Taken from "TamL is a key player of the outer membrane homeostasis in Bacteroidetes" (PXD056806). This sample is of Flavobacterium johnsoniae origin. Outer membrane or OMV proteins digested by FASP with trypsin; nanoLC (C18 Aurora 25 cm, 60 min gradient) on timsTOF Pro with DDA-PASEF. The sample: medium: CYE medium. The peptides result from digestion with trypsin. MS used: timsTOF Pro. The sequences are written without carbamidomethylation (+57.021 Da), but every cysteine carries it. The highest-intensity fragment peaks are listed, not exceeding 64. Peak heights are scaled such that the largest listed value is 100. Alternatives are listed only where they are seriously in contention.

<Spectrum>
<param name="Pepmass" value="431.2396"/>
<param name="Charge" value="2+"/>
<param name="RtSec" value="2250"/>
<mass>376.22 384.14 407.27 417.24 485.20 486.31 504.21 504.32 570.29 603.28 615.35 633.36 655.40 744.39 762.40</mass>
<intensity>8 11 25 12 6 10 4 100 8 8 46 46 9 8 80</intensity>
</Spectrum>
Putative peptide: VEEPFIK
How sure: 99%
PTMs: none
Chemical formula: C41H64N8O12
Calculated mass: 860.4644 Da
Precursor mass error: +0.3 ppm
Share of listed intensity explained: 83%
Bond coverage: 4 of 6
Protein match: Elongation factor 4 (lepA, A5FLU8)
Location: 400-406
Taxon: Flavobacterium johnsoniae
Peak identities: 504.32 [y4] | 762.40 [y6] | 633.36 [y5] | 615.35 [y5-H2O] | 407.27 [y3] | 486.31 [y4-H2O] | 744.39 [y6-H2O]